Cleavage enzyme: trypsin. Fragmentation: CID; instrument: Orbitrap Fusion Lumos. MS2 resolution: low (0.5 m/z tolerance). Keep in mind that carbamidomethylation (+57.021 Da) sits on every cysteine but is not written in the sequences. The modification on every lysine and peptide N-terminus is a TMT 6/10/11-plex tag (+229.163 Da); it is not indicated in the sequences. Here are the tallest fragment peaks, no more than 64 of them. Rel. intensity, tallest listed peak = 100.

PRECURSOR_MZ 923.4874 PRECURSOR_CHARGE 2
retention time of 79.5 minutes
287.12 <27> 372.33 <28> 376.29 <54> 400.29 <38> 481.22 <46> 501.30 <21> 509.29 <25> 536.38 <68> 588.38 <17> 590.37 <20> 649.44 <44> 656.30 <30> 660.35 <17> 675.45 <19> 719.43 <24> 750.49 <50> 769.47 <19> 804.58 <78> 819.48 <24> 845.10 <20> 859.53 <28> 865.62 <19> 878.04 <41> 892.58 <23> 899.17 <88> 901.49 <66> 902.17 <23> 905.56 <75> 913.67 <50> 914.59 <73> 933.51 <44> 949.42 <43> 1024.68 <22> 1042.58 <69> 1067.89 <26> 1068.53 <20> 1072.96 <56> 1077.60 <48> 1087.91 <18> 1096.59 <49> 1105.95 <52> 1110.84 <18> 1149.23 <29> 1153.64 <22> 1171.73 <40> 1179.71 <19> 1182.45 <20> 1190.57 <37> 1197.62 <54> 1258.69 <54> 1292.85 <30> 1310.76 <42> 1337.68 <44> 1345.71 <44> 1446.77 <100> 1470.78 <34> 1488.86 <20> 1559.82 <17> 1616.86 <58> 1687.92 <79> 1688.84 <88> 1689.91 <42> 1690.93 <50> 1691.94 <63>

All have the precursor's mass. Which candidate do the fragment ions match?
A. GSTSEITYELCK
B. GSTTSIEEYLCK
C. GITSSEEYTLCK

C - GITSSEEYTLCK.

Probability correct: 99%
Fragment annotation:
ion	m/z
b1	287.12
a2	372.33
y1	376.29
b2	400.29
b3	501.30
y2	536.38
b4	588.38
y3	649.44
b5	675.45
y4	750.49
b6	804.58
y5	913.67
parent-H2O(2+)	914.59
b7	933.51
y6	1042.58
b8	1096.59
y7-H2O	1153.64
y7	1171.73
b9-H2O	1179.71
b9	1197.62
y8	1258.69
b10-H2O	1292.85
b10	1310.76
y9	1345.71
y10	1446.77
b11	1470.78
y11	1559.82